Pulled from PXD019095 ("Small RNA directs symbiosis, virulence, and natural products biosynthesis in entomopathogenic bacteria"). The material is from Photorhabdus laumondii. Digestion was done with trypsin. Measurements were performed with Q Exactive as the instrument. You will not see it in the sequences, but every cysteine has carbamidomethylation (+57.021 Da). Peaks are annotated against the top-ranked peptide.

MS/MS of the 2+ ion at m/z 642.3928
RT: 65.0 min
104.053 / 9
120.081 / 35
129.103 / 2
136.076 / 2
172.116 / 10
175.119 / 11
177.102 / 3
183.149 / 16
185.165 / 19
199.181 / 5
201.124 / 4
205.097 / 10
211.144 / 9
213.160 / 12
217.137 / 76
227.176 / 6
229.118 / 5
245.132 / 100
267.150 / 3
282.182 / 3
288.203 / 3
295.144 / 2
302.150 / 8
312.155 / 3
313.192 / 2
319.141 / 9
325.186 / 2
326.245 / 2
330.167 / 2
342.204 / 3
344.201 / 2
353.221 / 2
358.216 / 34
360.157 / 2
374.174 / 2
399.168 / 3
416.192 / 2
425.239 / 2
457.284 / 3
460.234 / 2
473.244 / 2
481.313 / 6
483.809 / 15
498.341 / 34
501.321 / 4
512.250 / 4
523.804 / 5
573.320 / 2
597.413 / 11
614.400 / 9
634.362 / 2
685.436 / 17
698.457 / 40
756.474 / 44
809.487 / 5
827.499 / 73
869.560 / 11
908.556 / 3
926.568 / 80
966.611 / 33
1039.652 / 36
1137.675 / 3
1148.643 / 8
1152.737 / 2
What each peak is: 175.119 = y1 +R, 288.203 = y2 +L, 498.341 = y4 +PI, 597.413 = y5 +V, 698.457 = y6 +T, 827.499 = y7 +E, 926.568 = y8 +V, 1039.652 = y9 +I, 1152.737 = y10 +L, 245.132 = b2 +ML, 358.216 = b3 +I, 457.284 = b4 +V, 481.313 = y4-NH3, 809.487 = y7-H2O, 908.556 = y8-H2O, 217.137 = a2, 183.149 = internal PI-CO, 185.165 = internal IV-CO, 199.181 = internal LI-CO, 201.124 = internal TV, 211.144 = internal PI, 213.160 = internal IV, 227.176 = internal LI, 229.118 = internal VE, 312.155 = internal VET-H2O, 326.245 = internal LIV, 330.167 = internal VET, 342.204 = internal IVE, 104.053 = Imm-M
What it could be:
  MLIVETVPILR (99%)
Calculated mass: 1282.7683 Da
Matched intensity: 70%
Cleavages seen: 9 of 10
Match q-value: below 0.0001
Source protein: Pantothenate synthetase (panC, Q7N870)
Protein positions: 1-11
Species: Photorhabdus laumondii
Residues whose order the peaks leave open: P8-I9